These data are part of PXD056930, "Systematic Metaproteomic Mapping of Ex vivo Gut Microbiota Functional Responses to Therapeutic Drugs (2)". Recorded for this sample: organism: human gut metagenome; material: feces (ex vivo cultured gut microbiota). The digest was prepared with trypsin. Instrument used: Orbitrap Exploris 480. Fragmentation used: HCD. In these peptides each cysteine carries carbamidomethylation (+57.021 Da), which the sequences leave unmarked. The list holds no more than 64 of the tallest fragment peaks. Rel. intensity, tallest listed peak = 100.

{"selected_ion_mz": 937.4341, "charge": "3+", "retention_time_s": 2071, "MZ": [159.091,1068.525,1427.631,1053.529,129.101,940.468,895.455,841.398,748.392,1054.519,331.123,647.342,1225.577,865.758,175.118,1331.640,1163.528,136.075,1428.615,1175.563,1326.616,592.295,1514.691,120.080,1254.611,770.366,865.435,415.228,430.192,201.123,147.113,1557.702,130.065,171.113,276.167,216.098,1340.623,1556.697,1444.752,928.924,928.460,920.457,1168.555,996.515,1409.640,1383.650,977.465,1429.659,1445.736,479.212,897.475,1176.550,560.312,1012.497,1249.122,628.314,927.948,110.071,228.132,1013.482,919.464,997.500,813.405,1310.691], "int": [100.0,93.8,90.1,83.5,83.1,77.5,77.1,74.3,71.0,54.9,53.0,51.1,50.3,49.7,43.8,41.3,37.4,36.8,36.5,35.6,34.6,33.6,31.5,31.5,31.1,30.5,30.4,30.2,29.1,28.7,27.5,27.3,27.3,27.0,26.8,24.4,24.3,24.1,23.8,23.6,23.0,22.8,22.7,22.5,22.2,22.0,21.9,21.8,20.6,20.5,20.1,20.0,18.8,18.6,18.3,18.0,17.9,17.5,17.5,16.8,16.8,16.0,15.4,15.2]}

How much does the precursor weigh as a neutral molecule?
2809.280 Da, from (m/z − 1.00728) × 3.

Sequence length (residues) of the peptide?
The peptide is 27 residues long.

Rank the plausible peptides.
* KAGASPEEAVQWESDGN[Deamidated]GTFTSGNITR (confidence 98%)

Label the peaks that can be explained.
120.080 = b3-H2O 2+, 159.091 = Imm-W, 171.113 = int AV, 175.118 = y1, 216.098 = int GAS, 228.132 = int VQ, 276.167 = y2, 331.123 = int GN[Deamidated]GT, 415.228 = b5, 560.312 = y5, 647.342 = y6, 748.392 = y7, 770.366 = b8, 813.405 = a9, 841.398 = b9, 895.455 = y8, 940.468 = b10, 996.515 = y9, 1053.529 = y10, 1068.525 = b11, 1168.555 = y11, 1225.577 = y12, 1254.611 = b12, 1340.623 = y13, 1383.650 = b13, 1409.640 = y14-H2O, 1427.631 = y14, 1556.697 = y15, 1557.702 = y15 M+1